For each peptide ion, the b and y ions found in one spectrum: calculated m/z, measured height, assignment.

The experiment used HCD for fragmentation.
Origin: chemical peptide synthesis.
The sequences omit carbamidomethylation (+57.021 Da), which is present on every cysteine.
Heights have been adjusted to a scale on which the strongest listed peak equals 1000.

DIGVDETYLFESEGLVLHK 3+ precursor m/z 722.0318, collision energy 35
- 147.113; 370 "y1+"
- 229.118; 960 "b2+"
- 284.172; 570 "y2+"
- 286.140; 1000 "b3+"
- 385.208; 120 "b4+"
- 397.256; 510 "y3+"
- 441.756; 20 "y8++"
- 496.324; 240 "y4+"
- 579.811; 60 "y10++"
- 609.408; 50 "y5+"
- 636.353; 70 "y11++"
- 666.430; 320 "y6+"
- 717.885; 70 "y12++"
- 768.409; 90 "y13++"
- 795.472; 140 "y7+"
- 882.504; 460 "y8+"
- 890.444; 70 "y15++"
- 1011.547; 390 "y9+"
- 1158.615; 640 "y10+"
- 1271.699; 320 "y11+"
- 1434.763; 50 "y12+"

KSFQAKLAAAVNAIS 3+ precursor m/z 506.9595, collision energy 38
- 106.050; 762 "y1+"
- 216.134; 143 "b2+"
- 219.134; 238 "y2+"
- 363.203; 107 "b3+"
- 402.242; 36 "b7++"
- 437.761; 202 "b8++"
- 473.279; 429 "b9++"
- 491.261; 238 "b4+"
- 508.798; 1000 "b10++"
- 558.332; 536 "b11++"
- 562.298; 488 "b5+"
- 578.838; 36 "y12++"
- 615.354; 429 "b12++"
- 650.872; 179 "b13++"
- 690.393; 226 "b6+"
- 707.414; 36 "b14++"
- 803.477; 167 "b7+"
- 874.515; 250 "b8+"
- 945.552; 179 "b9+"
- 1016.589; 202 "b10+"
- 1115.657; 83 "b11+"

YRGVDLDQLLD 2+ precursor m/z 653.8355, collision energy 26
- 247.129; 330 "y2+"
- 320.172; 10 "b2+"
- 360.213; 30 "y3+"
- 410.203; 60 "b7++"
- 474.233; 340 "b8++"
- 476.262; 30 "b4+"
- 488.271; 10 "y4+"
- 530.775; 320 "b9++"
- 587.317; 50 "b10++"
- 591.289; 70 "b5+"
- 704.373; 90 "b6+"
- 819.400; 150 "b7+"
- 947.458; 770 "b8+"
- 1060.542; 1000 "b9+"
- 1173.626; 10 "b10+"

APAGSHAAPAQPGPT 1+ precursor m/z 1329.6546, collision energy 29
- 217.118; 10 "y2+"
- 297.156; 50 "b4+"
- 371.193; 270 "y4+"
- 499.251; 30 "y5+"
- 521.247; 100 "b6+"
- 592.284; 300 "b7+"
- 663.321; 1000 "b8+"
- 667.341; 260 "y7+"
- 738.378; 180 "y8+"
- 760.374; 40 "b9+"
- 809.415; 40 "y9+"
- 831.411; 170 "b10+"
- 946.474; 70 "y10+"
- 959.469; 940 "b11+"
- 1033.506; 20 "y11+"
- 1056.522; 30 "b12+"
- 1090.528; 90 "y12+"
- 1113.544; 70 "b13+"
- 1161.565; 70 "y13+"
- 1210.596; 10 "b14+"
- 1258.617; 30 "y14+"

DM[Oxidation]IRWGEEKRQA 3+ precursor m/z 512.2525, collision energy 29
- 251.658; 125 "y4++"
- 263.070; 375 "b2+"
- 316.180; 500 "y5++"
- 374.215; 125 "y3+"
- 502.310; 250 "y4+"
- 580.302; 375 "y9++"
- 631.352; 250 "y5+"
- 636.844; 1000 "y10++"
- 904.398; 125 "b7+"

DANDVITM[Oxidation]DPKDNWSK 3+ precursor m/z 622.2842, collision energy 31
- 147.113; 180 "y1+"
- 187.071; 410 "b2+"
- 234.145; 230 "y2+"
- 301.114; 150 "b3+"
- 416.141; 360 "b4+"
- 420.224; 60 "y3+"
- 437.725; 340 "y7++"
- 495.238; 20 "y8++"
- 515.210; 60 "b5+"
- 534.267; 160 "y4+"
- 568.756; 220 "y9++"
- 619.280; 970 "y10++"
- 649.294; 120 "y5+"
- 675.822; 1000 "y11++"
- 725.356; 270 "y12++"
- 729.341; 20 "b7+"
- 777.389; 50 "y6+"
- 782.869; 170 "y13++"
- 839.891; 110 "y14++"
- 874.442; 670 "y7+"
- 989.469; 150 "y8+"
- 1136.504; 70 "y9+"
- 1237.552; 150 "y10+"
- 1350.636; 40 "y11+"

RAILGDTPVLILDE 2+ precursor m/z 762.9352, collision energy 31
- 148.060; 220 "y1+"
- 263.087; 400 "y2+"
- 341.230; 30 "b3+"
- 364.208; 20 "b7++"
- 376.171; 240 "y3+"
- 412.735; 230 "b8++"
- 454.314; 40 "b4+"
- 462.269; 350 "b9++"
- 489.255; 60 "y4+"
- 518.811; 520 "b10++"
- 575.353; 80 "b11++"
- 602.340; 30 "y5+"
- 626.362; 150 "b6+"
- 631.895; 20 "b12++"
- 727.410; 240 "b7+"
- 798.461; 20 "y7+"
- 923.531; 810 "b9+"
- 1036.615; 1000 "b10+"
- 1149.699; 580 "b11+"
- 1262.783; 120 "b12+"

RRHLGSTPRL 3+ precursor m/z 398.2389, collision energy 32
- 132.102; 80 "y1+"
- 157.108; 80 "b2++"
- 225.638; 90 "b3++"
- 310.691; 30 "b5++"
- 313.210; 110 "b2+"
- 315.682; 20 "y6++"
- 354.207; 100 "b6++"
- 385.256; 250 "y3+"
- 404.730; 470 "b7++"
- 440.754; 60 "y8++"
- 450.268; 40 "b3+"
- 453.257; 40 "b8++"
- 486.303; 90 "y4+"
- 573.336; 210 "y5+"
- 630.357; 1000 "y6+"
- 743.441; 220 "y7+"
- 880.500; 60 "y8+"

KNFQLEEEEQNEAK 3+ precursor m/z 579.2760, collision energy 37
- 147.113; 530 "y1+"
- 218.150; 920 "y2+"
- 259.640; 180 "b4++"
- 295.151; 30 "y5++"
- 316.182; 20 "b5++"
- 347.193; 330 "y3+"
- 380.703; 10 "b6++"
- 390.214; 310 "b3+"
- 445.224; 50 "b7++"
- 461.235; 1000 "y4+"
- 518.272; 890 "b4+"
- 589.294; 630 "y5+"
- 631.356; 830 "b5+"
- 718.337; 800 "y6+"
- 760.399; 350 "b6+"
- 847.379; 520 "y7+"
- 889.441; 180 "b7+"
- 976.422; 450 "y8+"
- 1018.484; 80 "b8+"
- 1105.464; 90 "y9+"
- 1147.527; 30 "b9+"
- 1218.548; 10 "y10+"

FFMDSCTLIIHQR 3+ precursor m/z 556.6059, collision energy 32
- 175.119; 300 "y1+"
- 295.144; 310 "b2+"
- 303.178; 310 "y2+"
- 440.236; 770 "y3+"
- 553.320; 1000 "y4+"
- 564.303; 380 "y9++"
- 621.817; 380 "y10++"
- 666.405; 950 "y5+"
- 687.337; 750 "y11++"
- 760.871; 140 "y12++"
- 779.489; 450 "y6+"
- 880.536; 410 "y7+"
- 1040.567; 100 "y8+"
- 1127.599; 130 "y9+"
- 1242.626; 250 "y10+"

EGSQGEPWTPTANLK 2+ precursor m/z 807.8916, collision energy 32
- 147.113; 100 "y1+"
- 187.071; 70 "b2+"
- 260.197; 40 "y2+"
- 274.103; 20 "b3+"
- 374.240; 70 "y3+"
- 402.162; 60 "b4+"
- 445.277; 60 "y4+"
- 459.183; 30 "b5+"
- 514.282; 60 "y9++"
- 546.325; 20 "y5+"
- 588.226; 40 "b6+"
- 643.377; 650 "y6+"
- 744.425; 240 "y7+"
- 930.504; 90 "y8+"
- 972.406; 20 "b9+"
- 1027.557; 1000 "y9+"
- 1156.600; 40 "y10+"
- 1213.621; 130 "y11+"

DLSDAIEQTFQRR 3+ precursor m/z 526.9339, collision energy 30
- 175.119; 20 "y1+"
- 229.118; 70 "b2+"
- 418.230; 30 "y6++"
- 482.752; 40 "y7++"
- 539.294; 60 "y8++"
- 574.812; 210 "y9++"
- 632.326; 180 "y10++"
- 675.842; 1000 "y11++"

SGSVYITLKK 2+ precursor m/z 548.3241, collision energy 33
- 145.061; 200 "b2+"
- 147.113; 120 "y1+"
- 232.093; 350 "b3+"
- 275.208; 210 "y2+"
- 331.161; 70 "b4+"
- 383.247; 50 "y6++"
- 388.292; 110 "y3+"
- 432.781; 70 "y7++"
- 476.297; 90 "y8++"
- 489.340; 330 "y4+"
- 494.225; 40 "b5+"
- 504.808; 70 "y9++"
- 602.424; 360 "y5+"
- 708.356; 10 "b7+"
- 765.487; 1000 "y6+"
- 864.555; 210 "y7+"
- 951.587; 140 "y8+"
- 1008.609; 40 "y9+"